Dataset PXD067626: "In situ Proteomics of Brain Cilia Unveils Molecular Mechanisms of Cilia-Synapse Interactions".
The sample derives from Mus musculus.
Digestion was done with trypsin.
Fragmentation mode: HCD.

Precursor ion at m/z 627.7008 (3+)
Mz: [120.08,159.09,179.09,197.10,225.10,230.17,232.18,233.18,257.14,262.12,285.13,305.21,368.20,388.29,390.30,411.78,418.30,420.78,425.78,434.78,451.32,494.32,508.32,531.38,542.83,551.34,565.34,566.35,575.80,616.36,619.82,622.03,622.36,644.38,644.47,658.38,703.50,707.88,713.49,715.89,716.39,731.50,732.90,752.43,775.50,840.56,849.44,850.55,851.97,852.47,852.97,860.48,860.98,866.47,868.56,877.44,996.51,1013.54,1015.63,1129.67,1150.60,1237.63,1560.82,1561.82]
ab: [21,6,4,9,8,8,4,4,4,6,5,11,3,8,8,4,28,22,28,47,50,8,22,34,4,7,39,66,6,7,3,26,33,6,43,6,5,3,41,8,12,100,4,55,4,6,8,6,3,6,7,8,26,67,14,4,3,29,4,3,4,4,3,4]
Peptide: [TMTpro]-ILLSHFNWDK[TMTpro]
Chance of being right: 99%
Mods: a TMTpro tag on the N-terminus and a TMTpro tag on K10
Chemical formula: C77[13C]14H139N17[15N]4O21
Calculated mass: 1880.0805 Da
Precursor error: +0.0 ppm
Share of listed intensity explained: 84%
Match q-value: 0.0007
Source protein: E3 ubiquitin-protein ligase ARIH1 (Arih1, Q9Z1K5)
Peaks accounted for:
mz,ion
120.08,F immonium
159.09,W immonium
197.10,int(SH-CO)
225.10,int(SH)
257.14,int(HF-CO)
262.12,int(FN)
285.13,int(HF)
305.21,whole tag
368.20,y3-NH3^2
390.30,a1
418.30,b1
425.78,b5-H2O^2
434.78,b5^2
451.32,y1
508.32,b6^2
531.38,b2
565.34,b7^2
566.35,y2
575.80,y6^2
622.03,prec-NH3^3
622.36,prec-NH3^3 iso1
644.47,b3
658.38,b8^2
703.50,a4
713.49,b4-H2O
715.89,b9^2
716.39,b9^2 iso1
731.50,b4
752.43,y3
840.56,a5
849.44,y4-NH3
850.55,b5-H2O
866.47,y4
868.56,b5
996.51,y5-NH3
1013.54,y5
1015.63,b6
1129.67,b7
1150.60,y6
1237.63,y7